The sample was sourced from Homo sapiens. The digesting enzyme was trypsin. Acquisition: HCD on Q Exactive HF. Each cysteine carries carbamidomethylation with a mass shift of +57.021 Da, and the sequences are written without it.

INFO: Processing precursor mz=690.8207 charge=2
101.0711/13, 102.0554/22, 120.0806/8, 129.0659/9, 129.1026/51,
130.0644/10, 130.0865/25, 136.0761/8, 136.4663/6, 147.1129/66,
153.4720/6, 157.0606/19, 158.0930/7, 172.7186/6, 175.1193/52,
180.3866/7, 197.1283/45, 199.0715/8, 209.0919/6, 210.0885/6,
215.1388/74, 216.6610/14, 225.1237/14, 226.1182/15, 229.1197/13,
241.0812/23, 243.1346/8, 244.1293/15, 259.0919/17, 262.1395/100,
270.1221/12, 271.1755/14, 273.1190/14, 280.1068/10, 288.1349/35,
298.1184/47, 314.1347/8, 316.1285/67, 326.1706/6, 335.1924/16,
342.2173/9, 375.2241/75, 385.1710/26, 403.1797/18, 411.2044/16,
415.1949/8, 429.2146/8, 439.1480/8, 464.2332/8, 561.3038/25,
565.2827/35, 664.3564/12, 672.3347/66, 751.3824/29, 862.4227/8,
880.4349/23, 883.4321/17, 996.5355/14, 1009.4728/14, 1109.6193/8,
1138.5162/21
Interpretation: EIEEESVTESTK
Posterior probability: 99%
Also possible: none close
Modifications: none; Calculated mass: 1379.6304 Da; Matched intensity: 31%; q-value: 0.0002; Source protein: Dynein axonemal intermediate chain 3 (DNAI3, Q8IWG1); Location: 168-179; Observed mass: 1379.627 Da
Marked peaks: a2 at 215.1388, y1 at 147.1129, y1-H2O at 129.1026, y5 at 565.2827, y7 at 751.3824, y1-NH3 at 130.0865, y8 at 880.4349, a1 at 102.0554, y10 at 1138.5162, y3 at 335.1924, y9 at 1009.4728, b2-H2O at 225.1237, y6 at 664.3564, y8-H2O at 862.4227, y4 at 464.2332, b2 at 243.1346